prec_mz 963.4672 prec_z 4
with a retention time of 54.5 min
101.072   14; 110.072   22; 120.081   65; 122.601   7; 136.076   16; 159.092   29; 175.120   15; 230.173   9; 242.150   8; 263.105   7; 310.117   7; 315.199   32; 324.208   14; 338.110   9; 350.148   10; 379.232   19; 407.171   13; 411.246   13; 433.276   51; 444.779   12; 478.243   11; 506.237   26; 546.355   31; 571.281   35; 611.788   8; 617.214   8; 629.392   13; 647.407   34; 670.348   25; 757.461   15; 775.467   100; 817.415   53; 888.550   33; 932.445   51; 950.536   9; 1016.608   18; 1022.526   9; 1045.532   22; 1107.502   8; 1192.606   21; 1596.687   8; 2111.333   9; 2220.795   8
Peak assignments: immonium Q = 101.072, immonium H = 110.072, immonium F = 120.081, immonium Y = 136.076, immonium W = 159.092, y1 = 175.120, int(QI) = 242.150, int(DF) = 263.105, int(DHG) = 310.117, int(PDH) = 350.148, int(PDHG) = 407.171, y3 = 411.246, b1 = 433.276, int(PDHGV) = 506.237, b2 = 546.355, y4 = 571.281, b3-H2O = 629.392, b3 = 647.407, y5 = 670.348, b4-H2O = 757.461, b4 = 775.467, y6 = 817.415, b5 = 888.550, y7 = 932.445, b6 = 1016.608, y8 = 1045.532, y9 = 1192.606
Match: (+304.21)-QLTQIQYTAWPDHGVPDDSSDFLDFVC(+57.02)HVR
Probability correct: 99%
Formula: C166[13C]7H253N43[15N]2O53S
Monoisotopic mass: 3849.8382 Da
Precursor mass error: +0.4 ppm
Intensity explained: 81%
Bond coverage: 14 of 29
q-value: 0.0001
From protein: Tyrosine-protein phosphatase non-receptor type 4 (Ptpn4, Q9WU22)
Observed mass: 3849.840 Da

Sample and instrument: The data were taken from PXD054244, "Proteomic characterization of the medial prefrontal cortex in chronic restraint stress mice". The sample comes from Mus musculus. Sample conditions: material: medial prefrontal cortex. The protease here was trypsin. MS/MS acquired on Orbitrap Fusion Lumos.